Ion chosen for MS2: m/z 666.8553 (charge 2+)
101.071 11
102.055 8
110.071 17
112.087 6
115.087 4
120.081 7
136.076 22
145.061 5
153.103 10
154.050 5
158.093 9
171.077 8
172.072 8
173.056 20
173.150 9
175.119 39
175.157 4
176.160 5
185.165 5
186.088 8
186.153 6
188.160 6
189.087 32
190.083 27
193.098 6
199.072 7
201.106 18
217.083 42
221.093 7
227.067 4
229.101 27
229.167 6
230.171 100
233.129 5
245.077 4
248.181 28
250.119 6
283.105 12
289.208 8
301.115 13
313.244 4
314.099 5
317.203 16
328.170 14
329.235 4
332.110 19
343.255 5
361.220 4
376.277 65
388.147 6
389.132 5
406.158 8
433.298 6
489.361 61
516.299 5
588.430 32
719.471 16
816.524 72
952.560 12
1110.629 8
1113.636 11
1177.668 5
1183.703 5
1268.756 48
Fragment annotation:
376.28: y1 +K[TMT6plex]
489.36: y2 +L
588.43: y3 +V
719.47: y4 +M
816.52: y5 +P
217.08: b2 +SE
332.11: b3 +D
389.13: b4 +G
199.07: b2-H2O
314.10: b3-H2O
189.09: a2
301.12: int DGQ
328.17: int PMV
101.07: imm. Q
102.06: imm. E
230.17: whole tag
Peptide call: SEDGQPMVLK[TMT6plex]
ID confidence: 99%
Calculated mass: 1331.6958 Da | Error: +0.2 ppm | Bonds covered: 8 of 9 | Protein's organism: Homo sapiens | Observed mass: 1331.696 Da

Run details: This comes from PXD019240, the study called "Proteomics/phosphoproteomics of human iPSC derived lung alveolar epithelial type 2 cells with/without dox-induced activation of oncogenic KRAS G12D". Source species: Homo sapiens. Sample conditions: strain: iPSC line with NKX2-1 GFP and SFTPC tdTomato reporters; material: iPSC-derived alveolar epithelial type 2 cells; genotype: doxycycline-inducible KRAS G12D in AAVS1; extract: whole proteome; tmt mix: doxycycline vs vehicle. The digestion used trypsin. The instrument in this experiment was Q Exactive HF-X. Fragment m/z values are singly charged equivalents where a charge could be assigned, and as recorded otherwise.